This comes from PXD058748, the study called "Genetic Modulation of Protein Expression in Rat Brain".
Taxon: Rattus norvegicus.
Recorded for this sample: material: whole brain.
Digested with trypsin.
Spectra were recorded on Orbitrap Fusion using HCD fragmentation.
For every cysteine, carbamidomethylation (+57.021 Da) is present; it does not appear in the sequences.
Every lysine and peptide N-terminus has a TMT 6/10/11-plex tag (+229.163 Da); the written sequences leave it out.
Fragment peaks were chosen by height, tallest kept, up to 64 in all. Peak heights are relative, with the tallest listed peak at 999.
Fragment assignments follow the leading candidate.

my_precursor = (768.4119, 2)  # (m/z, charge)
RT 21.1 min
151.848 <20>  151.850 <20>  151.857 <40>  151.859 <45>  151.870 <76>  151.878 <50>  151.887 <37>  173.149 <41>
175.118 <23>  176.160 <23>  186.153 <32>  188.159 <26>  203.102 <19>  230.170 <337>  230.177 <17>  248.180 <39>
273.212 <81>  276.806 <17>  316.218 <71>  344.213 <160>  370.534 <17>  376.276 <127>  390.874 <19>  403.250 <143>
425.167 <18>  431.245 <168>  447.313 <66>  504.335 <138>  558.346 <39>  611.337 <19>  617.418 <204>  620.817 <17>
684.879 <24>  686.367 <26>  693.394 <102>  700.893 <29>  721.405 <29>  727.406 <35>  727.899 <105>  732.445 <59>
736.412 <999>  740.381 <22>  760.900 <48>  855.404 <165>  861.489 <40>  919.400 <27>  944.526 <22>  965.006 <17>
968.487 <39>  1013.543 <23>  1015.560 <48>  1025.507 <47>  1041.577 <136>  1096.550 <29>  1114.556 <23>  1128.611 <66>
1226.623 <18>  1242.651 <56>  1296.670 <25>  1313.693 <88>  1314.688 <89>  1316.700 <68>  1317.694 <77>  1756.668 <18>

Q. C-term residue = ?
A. The residue is lysine (K).

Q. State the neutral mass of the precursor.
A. 1534.809 Da, the result of (m/z minus 1.00728) times 2.

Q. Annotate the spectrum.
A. 376.276 (y1) | 447.313 (y2) | 504.335 (y3) | 617.418 (y4) | 732.445 (y5) | 861.489 (y6) | 344.213 (b1) | 431.245 (b2) | 919.400 (b6) | 944.526 (y7-CH4SO) | 1041.577 (y8-CH4SO) | 1128.611 (y9-CH4SO) | 611.337 (b4-CH4SO) | 740.381 (b5-CH4SO) | 855.404 (b6-CH4SO) | 968.487 (b7-CH4SO) | 1025.507 (b8-CH4SO) | 1096.550 (b9-CH4SO) | 316.218 (a1) | 403.250 (a2) | 736.412 (p-CH4SO^2) | 230.170 (whole tag)

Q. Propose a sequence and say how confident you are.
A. NSPM(ox)EDLGAK - 0.99

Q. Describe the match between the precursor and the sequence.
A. Taking 768.4106 as the calculated m/z, the error equals +1.7 ppm.

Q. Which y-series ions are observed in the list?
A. y1, y2, y3, y4, y5 and y6.

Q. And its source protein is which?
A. TBC1 domain family member 9B (Tbc1d9b, F1LRL4), residues 463 to 472 (not unique: other genes encoding it, 1).